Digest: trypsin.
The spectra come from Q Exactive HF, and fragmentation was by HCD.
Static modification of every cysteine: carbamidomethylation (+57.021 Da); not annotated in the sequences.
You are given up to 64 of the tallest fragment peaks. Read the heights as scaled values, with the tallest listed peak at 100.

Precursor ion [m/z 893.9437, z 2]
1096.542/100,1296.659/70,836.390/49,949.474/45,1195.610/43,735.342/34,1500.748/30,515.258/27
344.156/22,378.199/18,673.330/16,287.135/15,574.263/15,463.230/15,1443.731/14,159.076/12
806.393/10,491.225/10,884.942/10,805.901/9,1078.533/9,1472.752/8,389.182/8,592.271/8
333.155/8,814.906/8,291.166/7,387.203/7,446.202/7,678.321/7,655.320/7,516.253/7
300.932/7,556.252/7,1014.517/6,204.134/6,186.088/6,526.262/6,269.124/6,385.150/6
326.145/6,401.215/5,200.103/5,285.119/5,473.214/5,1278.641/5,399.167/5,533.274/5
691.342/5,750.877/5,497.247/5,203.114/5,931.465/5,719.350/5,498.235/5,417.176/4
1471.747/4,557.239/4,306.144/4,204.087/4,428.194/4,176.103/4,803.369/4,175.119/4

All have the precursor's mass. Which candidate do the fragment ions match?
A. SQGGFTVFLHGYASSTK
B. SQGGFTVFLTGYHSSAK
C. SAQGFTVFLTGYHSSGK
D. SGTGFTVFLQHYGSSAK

C, SAQGFTVFLTGYHSSGK. b and y ions that find a matching peak: 0 for A, 0 for B, 21 for C and 0 for D.

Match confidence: 99%
Fragment assignments: b2 at 159.076, int QG at 186.088, int AQ at 200.103, y2 at 204.134, b3-H2O at 269.124, b3 at 287.135, y3 at 291.166, int GFT at 306.144, b4-H2O at 326.145, int QGF at 333.155, b4 at 344.156, y4 at 378.199, a5 at 463.230, b5-H2O at 473.214, b5 at 491.225, y5-H2O at 497.247, y5-NH3 at 498.235, y5 at 515.258, b6-H2O at 574.263, b6 at 592.271, b7-H2O at 673.330, y6 at 678.321, b7 at 691.342, y7 at 735.342, y14 2+ at 750.877, y15-H2O 2+ at 805.901, y15-NH3 2+ at 806.393, y15 2+ at 814.906, y8 at 836.390, prec-H2O 2+ at 884.942, y9-H2O at 931.465, y9 at 949.474, y10-H2O at 1078.533, y10 at 1096.542, y11 at 1195.610, y12-H2O at 1278.641, y12 at 1296.659, y13 at 1443.731, y14 at 1500.748